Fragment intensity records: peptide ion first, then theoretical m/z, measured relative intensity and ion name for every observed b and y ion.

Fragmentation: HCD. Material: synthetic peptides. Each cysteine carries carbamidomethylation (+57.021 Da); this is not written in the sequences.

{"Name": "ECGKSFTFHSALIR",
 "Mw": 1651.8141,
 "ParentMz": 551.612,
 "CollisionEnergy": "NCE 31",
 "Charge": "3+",
 "mz": [175.119,288.203,290.081,348.711,401.287,422.245,472.324,472.769,547.740,559.356,589.819,626.774,653.867,682.378,696.415,762.393,810.345,843.484,944.531,957.413,1091.600,1178.632],
 "intensity": [0.140,0.030,0.090,0.330,0.070,0.070,0.240,0.050,0.030,1.000,0.320,0.010,0.060,0.350,0.330,0.050,0.030,0.090,0.070,0.030,0.030,0.030],
 "label": ["y(1)","y(2)","b(2)","y(6)^2+","y(3)","y(7)^2+","y(4)","y(8)^2+","b(9)^2+","y(5)","y(10)^2+","b(11)^2+","y(11)^2+","y(12)^2+","y(6)","y(13)^2+","b(7)","y(7)","y(8)","b(8)","y(9)","y(10)"]}

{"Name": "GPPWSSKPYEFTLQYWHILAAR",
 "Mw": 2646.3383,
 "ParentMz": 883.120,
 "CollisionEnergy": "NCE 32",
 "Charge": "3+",
 "mz": [155.081,175.119,252.134,317.193,340.714,430.277,433.753,438.214,525.246,543.361,680.420,866.500,954.494,1029.563,1105.573,1129.531,1157.621,1166.083,1198.613,1247.139,1270.705,1371.753,1377.647,1907.980],
 "intensity": [0.895,0.351,0.456,0.246,0.228,0.579,0.158,0.193,0.175,0.562,1.000,0.772,0.474,0.860,0.333,0.175,0.877,0.140,0.158,0.456,0.193,0.263,0.175,0.246],
 "label": ["b(2)","y(1)","b(3)","y(3)","y(6)^2+","y(4)","y(7)^2+","b(4)","b(5)","y(5)","y(6)","y(7)","y(15)^2+","y(8)","y(18)^2+","b(10)","y(9)","b(19)^2+","y(19)^2+","y(20)^2+","y(10)","y(11)","b(12)","y(15)"]}

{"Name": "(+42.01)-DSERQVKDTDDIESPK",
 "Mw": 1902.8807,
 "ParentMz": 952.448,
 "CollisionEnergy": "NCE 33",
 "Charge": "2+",
 "mz": [147.113,244.166,331.198,460.240,530.221,573.324,608.776,666.289,688.351,722.831,757.348,765.892,830.868,873.929,885.442,904.426,1000.469,1019.453,1216.544,1246.616,1331.571,1374.675,1444.655,1573.698,1660.730],
 "intensity": [0.120,1.000,0.580,0.100,0.110,0.270,0.070,0.200,0.170,0.040,0.230,0.080,0.110,0.570,0.120,0.210,0.280,0.080,0.200,0.040,0.350,0.040,0.050,0.210,0.090],
 "label": ["y(1)","y(2)","y(3)","y(4)","b(4)","y(5)","b(10)^2+","b(11)^2+","y(6)","b(12)^2+","b(6)","y(13)^2+","b(14)^2+","y(15)^2+","b(7)","y(8)","b(8)","y(9)","b(10)","y(11)","b(11)","y(12)","b(12)","b(13)","b(14)"]}

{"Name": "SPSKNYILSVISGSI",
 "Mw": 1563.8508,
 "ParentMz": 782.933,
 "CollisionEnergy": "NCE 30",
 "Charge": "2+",
 "mz": [132.102,185.092,219.134,272.124,276.155,363.187,395.708,400.219,452.250,476.271,495.766,514.262,545.301,575.340,601.843,645.359,662.372,677.325,775.456,790.409,903.493,990.525,1089.594,1202.678,1289.710,1346.731],
 "intensity": [0.230,0.070,0.730,0.050,0.220,0.510,0.070,0.080,0.110,0.460,0.440,0.100,0.270,0.090,0.170,0.220,0.080,0.240,0.070,0.600,0.610,0.520,1.000,0.470,0.150,0.090],
 "label": ["y(1)","b(2)","y(2)","b(3)","y(3)","y(4)","b(7)^2+","b(4)","b(8)^2+","y(5)","b(9)^2+","b(5)","b(10)^2+","y(6)","b(11)^2+","b(12)^2+","y(7)","b(6)","y(8)","b(7)","b(8)","b(9)","b(10)","b(11)","b(12)","b(13)"]}

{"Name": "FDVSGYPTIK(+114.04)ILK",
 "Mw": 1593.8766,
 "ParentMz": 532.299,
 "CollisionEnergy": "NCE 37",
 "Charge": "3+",
 "mz": [147.113,187.144,260.197,263.103,362.171,373.281,449.203,463.805,506.225,545.337,615.419,669.288,728.503,829.551,926.603,1089.667,1146.688,1233.720],
 "intensity": [0.370,0.040,0.260,0.750,0.150,0.240,0.030,0.540,0.110,0.030,0.640,0.090,0.500,0.540,1.000,0.030,0.060,0.070],
 "label": ["y(1)","y(3)^2+","y(2)","b(2)","b(3)","y(3)","b(4)","y(7)^2+","b(5)","y(8)^2+","y(4)","b(6)","y(5)","y(6)","y(7)","y(8)","y(9)","y(10)"]}

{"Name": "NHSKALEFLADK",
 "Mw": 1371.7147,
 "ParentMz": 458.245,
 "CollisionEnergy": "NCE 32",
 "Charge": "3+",
 "mz": [147.113,223.634,234.122,252.109,262.140,269.640,297.168,326.182,333.177,339.141,390.704,418.232,446.261,464.238,467.236,517.798,520.780,538.273,556.298,561.314,593.329,613.812,629.843,651.357,722.372,780.400,835.456,906.493,927.468],
 "intensity": [0.620,0.040,0.020,0.710,0.650,0.060,0.080,0.100,1.000,0.140,0.060,0.020,0.690,0.130,0.110,0.040,0.050,0.190,0.020,0.110,0.770,0.020,0.040,0.080,0.450,0.070,0.120,0.160,0.050],
 "label": ["y(1)","y(4)^2+","b(4)^2+","b(2)","y(2)","b(5)^2+","y(5)^2+","b(6)^2+","y(3)","b(3)","b(7)^2+","y(7)^2+","y(4)","b(8)^2+","b(4)","y(9)^2+","b(9)^2+","b(5)","b(10)^2+","y(10)^2+","y(5)","b(11)^2+","y(11)^2+","b(6)","y(6)","b(7)","y(7)","y(8)","b(8)"]}

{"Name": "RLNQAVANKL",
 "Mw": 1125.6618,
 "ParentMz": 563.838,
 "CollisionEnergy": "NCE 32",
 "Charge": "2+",
 "mz": [132.102,260.197,270.192,292.169,341.703,374.240,377.222,384.235,434.243,445.277,498.291,512.294,583.331,682.399,753.437,867.480,995.574],
 "intensity": [0.020,0.340,0.020,0.150,0.050,0.080,0.200,0.050,0.020,0.090,0.020,0.190,0.490,0.990,0.930,1.000,0.060],
 "label": ["y(1)","y(2)","b(2)","b(5)^2+","b(6)^2+","y(3)","b(7)^2+","b(3)","b(8)^2+","y(4)","b(9)^2+","b(4)","b(5)","b(6)","b(7)","b(8)","b(9)"]}

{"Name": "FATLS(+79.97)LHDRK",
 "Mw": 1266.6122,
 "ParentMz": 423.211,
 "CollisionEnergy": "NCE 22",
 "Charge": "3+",
 "mz": [147.113,152.111,219.113,278.154,303.214,320.160,334.696,418.195,425.697,474.737,525.261,555.300,560.779,668.384,835.382],
 "intensity": [0.050,0.010,0.460,0.020,0.060,0.010,0.040,0.070,0.010,0.050,1.000,0.050,0.640,0.020,0.020],
 "label": ["y(1)","y(2)^2+","b(2)","y(4)^2+","y(2)","b(3)","y(5)^2+","y(6)^2+","b(7)^2+","y(7)^2+","y(8)^2+","y(4)","y(9)^2+","y(5)","y(6)"]}

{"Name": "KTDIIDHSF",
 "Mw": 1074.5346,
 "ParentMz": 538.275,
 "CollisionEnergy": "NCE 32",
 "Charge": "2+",
 "mz": [166.086,230.150,253.118,345.177,390.177,412.219,455.735,458.261,505.204,571.345,618.288,686.372,731.372,823.431,846.399,910.463,947.447],
 "intensity": [0.371,0.145,0.661,0.194,0.484,0.548,0.500,0.097,0.355,0.097,0.322,0.629,0.274,0.355,0.645,0.032,1.000],
 "label": ["y(1)","b(2)","y(2)","b(3)","y(3)","b(7)^2+","b(8)^2+","b(4)","y(4)","b(5)","y(5)","b(6)","y(6)","b(7)","y(7)","b(8)","y(8)"]}

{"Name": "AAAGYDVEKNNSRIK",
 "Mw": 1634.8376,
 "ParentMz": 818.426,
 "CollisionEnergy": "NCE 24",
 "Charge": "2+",
 "mz": [143.081,214.119,260.197,271.140,434.203,503.330,544.315,549.230,601.828,617.373,648.299,683.360,688.831,711.870,731.416,745.373,747.389,777.341,782.908,859.511,905.436,988.553,1019.479,1087.622,1202.649,1365.712,1376.655],
 "intensity": [0.090,0.080,0.050,0.080,0.120,0.090,0.090,0.380,0.110,0.080,0.180,0.190,0.380,0.530,0.400,0.770,1.000,0.210,0.200,0.520,0.070,0.400,0.050,0.440,0.270,0.070,0.070],
 "label": ["b(2)","b(3)","y(2)","b(4)","b(5)","y(4)","y(9)^2+","b(6)","y(10)^2+","y(5)","b(7)","y(11)^2+","b(13)^2+","y(12)^2+","y(6)","b(14)^2+","y(13)^2+","b(8)","y(14)^2+","y(7)","b(9)","y(8)","b(10)","y(9)","y(10)","y(11)","b(13)"]}